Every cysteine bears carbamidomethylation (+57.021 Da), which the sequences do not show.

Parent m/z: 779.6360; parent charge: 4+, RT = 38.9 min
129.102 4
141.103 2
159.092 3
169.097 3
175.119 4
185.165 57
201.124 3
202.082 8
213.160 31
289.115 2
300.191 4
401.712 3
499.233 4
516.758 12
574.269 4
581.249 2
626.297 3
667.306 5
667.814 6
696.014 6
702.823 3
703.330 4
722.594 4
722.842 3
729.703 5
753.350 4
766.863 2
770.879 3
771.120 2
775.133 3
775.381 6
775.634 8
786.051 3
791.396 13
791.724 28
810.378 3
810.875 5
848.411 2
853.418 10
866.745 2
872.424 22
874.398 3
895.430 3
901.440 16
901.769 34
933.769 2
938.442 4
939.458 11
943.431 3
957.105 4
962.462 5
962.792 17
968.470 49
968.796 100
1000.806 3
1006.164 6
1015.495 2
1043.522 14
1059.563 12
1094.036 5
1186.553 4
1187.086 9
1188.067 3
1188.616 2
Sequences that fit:
* VLSNSGWGQTPIKQNTAWDTETSPRGER, high
Modifications: none | Chemical formula: C133H207N41O46 | Monoisotopic mass: 3114.5119 Da | Precursor mass error: +1.0 ppm
Ions assigned: y1 +R (175.119), y7^2+ (401.712), y9^2+ +TE (516.758), y10^2+ +D (574.269), y11^2+ +W (667.306), y12^2+ +A (702.823), y13^2+ +T (753.350), y14^2+ +N (810.378), y15^2+ +Q (874.398), y16^2+ +K (938.442), y18^2+ +PI (1043.522), y18^3+ (696.014), y19^2+ +T (1094.036), y19^3+ (729.703), y21^3+ +GQ (791.396), y22^3+ +W (853.418), y23^3+ +G (872.424), y24^3+ +S (901.440), y25^3+ +N (939.458), y26^3+ +S (968.470), y27^3+ +L (1006.164), b2 +VL (213.160), b3 +S (300.191), y9-NH3 (1015.495), a2 (185.165), p-H2O^4+ (775.133), p-NH3^4+ (775.381), internal LS (201.124), internal SN (202.082), internal SNS (289.115), Imm-W (159.092), y12^2+ M+1 (703.330), p-NH3^4+ M+1 (775.634), y21^3+ M+1 (791.724), y14^2+ M+1 (810.875), y24^3+ M+1 (901.769), y26^3+ M+1 (968.796)

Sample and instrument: The origin of the sample is Homo sapiens. Recorded for this sample: strain: HEK293T; medium: DMEM with 10% fetal calf serum and 2 mM glutamine; method: Q Exactive, HCD, label-free. Protease for the digest: trypsin. Fragmentation used: HCD.